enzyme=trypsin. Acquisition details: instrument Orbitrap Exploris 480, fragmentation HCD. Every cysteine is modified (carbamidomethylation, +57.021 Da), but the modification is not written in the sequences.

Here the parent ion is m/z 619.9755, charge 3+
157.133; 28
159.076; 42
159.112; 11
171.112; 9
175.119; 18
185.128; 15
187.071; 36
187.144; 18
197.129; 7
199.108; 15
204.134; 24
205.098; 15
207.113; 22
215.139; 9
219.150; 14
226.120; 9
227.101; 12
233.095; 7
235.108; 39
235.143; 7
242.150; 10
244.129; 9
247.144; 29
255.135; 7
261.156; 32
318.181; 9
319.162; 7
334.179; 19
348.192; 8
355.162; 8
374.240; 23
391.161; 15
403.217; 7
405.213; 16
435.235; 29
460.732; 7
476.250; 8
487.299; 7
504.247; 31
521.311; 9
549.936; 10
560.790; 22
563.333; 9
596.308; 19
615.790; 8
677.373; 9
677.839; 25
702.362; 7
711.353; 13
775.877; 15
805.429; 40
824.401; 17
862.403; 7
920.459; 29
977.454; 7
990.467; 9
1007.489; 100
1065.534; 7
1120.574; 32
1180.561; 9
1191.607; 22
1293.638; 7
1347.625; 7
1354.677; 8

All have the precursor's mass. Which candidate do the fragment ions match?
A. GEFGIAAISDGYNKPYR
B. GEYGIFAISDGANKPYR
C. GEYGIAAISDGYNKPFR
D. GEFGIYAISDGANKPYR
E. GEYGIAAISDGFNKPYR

D, which is GEFGIYAISDGANKPYR. The matched b and y ions number 9 for A, 15 for B, 3 for C, 18 for D and 6 for E.

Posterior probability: 99%
Fragment matches: 175.119 -> y1, 435.235 -> y3, 563.333 -> y4, 677.373 -> y5, 805.429 -> y7, 403.217 -> y7(2+), 920.459 -> y8, 460.732 -> y8(2+), 1007.489 -> y9, 1120.574 -> y10, 560.790 -> y10(2+), 1191.607 -> y11, 596.308 -> y11(2+), 1354.677 -> y12, 677.839 -> y12(2+), 187.071 -> b2, 391.161 -> b4, 504.247 -> b5, 990.467 -> y9-17, 159.076 -> a2, 476.250 -> a5, 157.133 -> int(AI-28), 171.112 -> int(GI), 185.128 -> int(AI), 205.098 -> int(FG), 207.113 -> int(YA-28), 235.108 -> int(YA), 318.181 -> int(FGI), 334.179 -> int(GIY), 348.192 -> int(IYA), 405.213 -> int(GIYA)